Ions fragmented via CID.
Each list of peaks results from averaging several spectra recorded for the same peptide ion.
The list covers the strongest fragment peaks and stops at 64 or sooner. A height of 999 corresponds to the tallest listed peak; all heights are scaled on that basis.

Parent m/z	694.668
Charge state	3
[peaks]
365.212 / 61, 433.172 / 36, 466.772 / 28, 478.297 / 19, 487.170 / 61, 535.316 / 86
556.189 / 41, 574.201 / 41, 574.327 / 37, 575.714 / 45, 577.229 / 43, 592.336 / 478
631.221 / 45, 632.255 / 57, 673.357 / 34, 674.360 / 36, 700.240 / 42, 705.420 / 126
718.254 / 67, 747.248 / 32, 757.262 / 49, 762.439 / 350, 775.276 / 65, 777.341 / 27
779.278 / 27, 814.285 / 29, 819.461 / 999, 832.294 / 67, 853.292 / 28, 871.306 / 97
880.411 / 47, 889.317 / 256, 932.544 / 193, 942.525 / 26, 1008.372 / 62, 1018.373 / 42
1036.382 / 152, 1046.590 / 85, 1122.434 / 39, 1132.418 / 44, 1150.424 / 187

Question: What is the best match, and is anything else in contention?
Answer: AAGGDDSGSGGGFNLGGLGGLFAK
Estimated probability: 99%
Other possibilities: n/a

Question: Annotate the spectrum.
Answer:
365.212  y_3
466.772  y_10(2+)
478.297  y_4
487.170  b_6
535.316  y_5
556.189  b_7-H2O
574.201  b_7
592.336  y_6
631.221  b_8
700.240  b_9-H2O
705.420  y_7
718.254  b_9
757.262  b_10-H2O
762.439  y_8
775.276  b_10
814.285  b_11-H2O
819.461  y_9
832.294  b_11
871.306  b_12-H2O
889.317  b_12
932.544  y_10
1018.373  b_13-H2O
1036.382  b_13
1046.590  y_11
1122.434  a_14
1132.418  b_14-H2O
1150.424  b_14